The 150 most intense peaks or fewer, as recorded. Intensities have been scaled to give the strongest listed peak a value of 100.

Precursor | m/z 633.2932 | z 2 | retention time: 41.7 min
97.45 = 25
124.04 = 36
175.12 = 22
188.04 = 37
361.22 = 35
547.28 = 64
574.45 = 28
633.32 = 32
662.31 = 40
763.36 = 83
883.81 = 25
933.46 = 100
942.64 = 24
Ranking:
* GM[Oxidation]QGLTDADVSR (99%)
Formula: C49H84N16O21S
Mass error: +0.1 ppm
Share of listed intensity explained: 62%
Cleavages seen: 6 of 11
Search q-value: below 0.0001
Protein: Uncharacterized protein (CHLRE_17g705000v5, A8IPQ9)
Location: 505-516
Species: Chlamydomonas reinhardtii
Observed mass: 1264.572 Da
Stretches of unproven order: G1-Q3, G4-L5, A8-D9, V10-S11
Annotated peaks: 175.12 (y1 +R), 361.22 (y3 +VS), 547.28 (y5 +AD), 662.31 (y6 +D), 763.36 (y7 +T), 933.46 (y9 +GL)

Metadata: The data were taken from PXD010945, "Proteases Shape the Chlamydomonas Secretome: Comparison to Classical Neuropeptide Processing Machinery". The sample analysed here came from Chlamydomonas reinhardtii. Recorded for this sample: material: soluble secretome of mating gametes; extract: SDS-PAGE gel slice, tryptic digest. The digest was prepared with trypsin. Instrument for these spectra: Orbitrap Fusion.